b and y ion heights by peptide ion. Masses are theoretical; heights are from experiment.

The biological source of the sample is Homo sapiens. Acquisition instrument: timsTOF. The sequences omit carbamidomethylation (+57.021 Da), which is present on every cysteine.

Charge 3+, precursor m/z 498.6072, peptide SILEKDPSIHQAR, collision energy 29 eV
256.140 185 y4^2+
356.198 272 y6^2+
374.215 547 y3
404.725 512 y7^2+
443.250 174 b4
462.238 305 y8^2+
511.274 999 y4
526.286 458 y9^2+
590.807 242 y10^2+
624.358 308 y5
647.349 263 y11^2+
686.372 550 b6
711.390 353 y6
808.442 592 y7
870.457 251 b8
923.469 431 y8
983.541 174 b9
1051.564 57 y9

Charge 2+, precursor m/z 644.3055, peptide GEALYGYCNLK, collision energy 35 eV
258.108 737 b3
371.193 338 b4
374.240 278 y3
534.256 165 b5
534.270 475 y4
591.277 238 b6
697.334 105 y5
754.341 660 b7
754.355 999 y6
917.419 926 y7
1030.503 306 y8
1101.540 81 y9

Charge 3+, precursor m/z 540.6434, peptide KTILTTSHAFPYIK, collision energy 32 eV
260.197 320 y2
343.234 312 b3
438.242 823 y7^2+
441.756 655 b8^2+
456.318 471 b4
477.274 999 b9^2+
520.313 887 y4
550.809 599 b10^2+
639.348 496 y11^2+
695.890 887 y12^2+
737.409 791 b13^2+
738.419 240 y6
745.445 280 b7
746.414 408 y13^2+
953.541 400 b9
962.509 360 y8
1164.605 328 y10

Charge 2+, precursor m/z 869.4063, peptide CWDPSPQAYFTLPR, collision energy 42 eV
385.256 823 y3
462.144 999 b3
559.197 424 b4
633.372 281 y5
646.229 340 b5
743.282 470 b6
796.435 450 y6
867.472 379 y7
942.377 183 b8
1092.584 183 y9
1179.616 268 y10
1276.668 150 y11
1391.695 372 y12